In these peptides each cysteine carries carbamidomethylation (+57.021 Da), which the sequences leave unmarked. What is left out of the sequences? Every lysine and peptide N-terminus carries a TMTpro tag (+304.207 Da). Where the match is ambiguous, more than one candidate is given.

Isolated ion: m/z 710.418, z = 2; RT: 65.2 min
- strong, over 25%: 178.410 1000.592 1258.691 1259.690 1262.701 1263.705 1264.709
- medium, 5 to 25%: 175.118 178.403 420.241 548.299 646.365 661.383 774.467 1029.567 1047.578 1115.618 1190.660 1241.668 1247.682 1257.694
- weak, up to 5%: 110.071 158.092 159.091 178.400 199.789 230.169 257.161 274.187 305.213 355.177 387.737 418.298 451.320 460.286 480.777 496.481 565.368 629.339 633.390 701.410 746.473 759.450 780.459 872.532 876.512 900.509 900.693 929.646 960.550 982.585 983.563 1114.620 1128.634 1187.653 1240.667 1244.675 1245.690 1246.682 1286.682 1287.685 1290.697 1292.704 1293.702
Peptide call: DQLIWSVVR
Posterior probability: 99%
Molecular formula: C59[13C]7H107N15[15N]2O17; Calculated mass: 1418.8206 Da; Share of listed intensity explained: 27%; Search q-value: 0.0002; Source protein: Intermembrane lipid transfer protein VPS13C (VPS13C, Q709C8); Residues: 3395-3403; Observed mass: 1418.821 Da
Ion assignments:
y_1-NH3 158.092
immonium W 159.091
y_1 175.118
y_2-NH3 257.161
y_2 274.187
cleaved tag 305.213
b_1 420.241
y_4 460.286
b_2 548.299
y_5-NH3 629.339
a_3 633.390
y_5 646.365
b_3 661.383
prec-H2O++ 701.410
a_4 746.473
y_6 759.450
b_4 774.467
y_7 872.532
b_5 960.550
y_8-H2O 982.585
y_8-NH3 983.563
y_8 1000.592
b_6-H2O 1029.567
b_6 1047.578
b_7-H2O 1128.634

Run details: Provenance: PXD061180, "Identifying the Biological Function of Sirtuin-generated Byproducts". Taxon: Homo sapiens. HCT116 NP-40 lysates treated 30 min with 1 mM metabolite or water, heated 48-58 °C, soluble fraction pooled, SP3 trypsin/LysC digestion, TMTpro labelling, basic RP fractionation (12 fractions), nanoLC-MS/MS on Orbitrap Fusion Lumos, HCD MS2. Sample conditions: strain: HCT116; material: cell lysate; extract: soluble fraction after 48-58 °C heat gradient; multiplexed treatments: water control, O-acetyl-ADP-ribose, ADP-ribose, nicotinamide, NAD, AMP (1 mM each). Cleaved with trypsin. The peptide ions were fragmented by HCD; the mass spectrometer was Orbitrap Fusion Lumos.